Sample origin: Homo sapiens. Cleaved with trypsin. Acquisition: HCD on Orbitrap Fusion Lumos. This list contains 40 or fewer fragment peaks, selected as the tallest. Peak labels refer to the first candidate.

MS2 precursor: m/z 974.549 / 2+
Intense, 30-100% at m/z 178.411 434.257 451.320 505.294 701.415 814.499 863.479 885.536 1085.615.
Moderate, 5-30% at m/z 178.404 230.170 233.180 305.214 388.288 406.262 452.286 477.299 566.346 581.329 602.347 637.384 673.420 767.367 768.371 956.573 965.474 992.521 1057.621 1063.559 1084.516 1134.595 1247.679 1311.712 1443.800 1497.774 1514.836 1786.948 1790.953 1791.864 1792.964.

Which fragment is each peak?
451.320 [y1 +K(+304.21)] | 566.346 [y2 +D] | 637.384 [y3 +A] | 863.479 [y5 +PE] | 992.521 [y6 +E] | 1063.559 [y7 +A] | 1134.595 [y8 +A] | 1247.679 [y9 +L] | 1443.800 [y11 +PV] | 1514.836 [y12 +A] | 434.257 [b1 +(+304.21)-E] | 505.294 [b2 +A] | 602.347 [b3 +P] | 701.415 [b4 +V] | 814.499 [b5 +L] | 885.536 [b6 +A] | 956.573 [b7 +A] | 1085.615 [b8 +E] | 1311.712 [b10 +PE] | 1497.774 [b12 +AD] | 406.262 [a1] | 477.299 [a2] | 673.420 [a4] | 1057.621 [a8] | 452.286 [internal PVLAA] | 581.329 [internal PVLAAE] | 305.214 [whole tag]

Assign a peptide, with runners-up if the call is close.
(+304.21)-EAPVLAAEPEADK(+304.21)
Certainty: very high, 99%

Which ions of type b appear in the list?
b1, b2, b3, b4, b5, b6, b7, b8, b10 and b12.

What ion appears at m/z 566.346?
It is y2 at m/z 566.346: the last 2 residues (DK), charge 1+.

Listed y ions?
y1, y2, y3, y5, y6, y7, y8, y9, y11 and y12.

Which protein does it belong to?
Thioredoxin domain-containing protein 5 (TXNDC5, Q8NBS9), residues 309 to 321.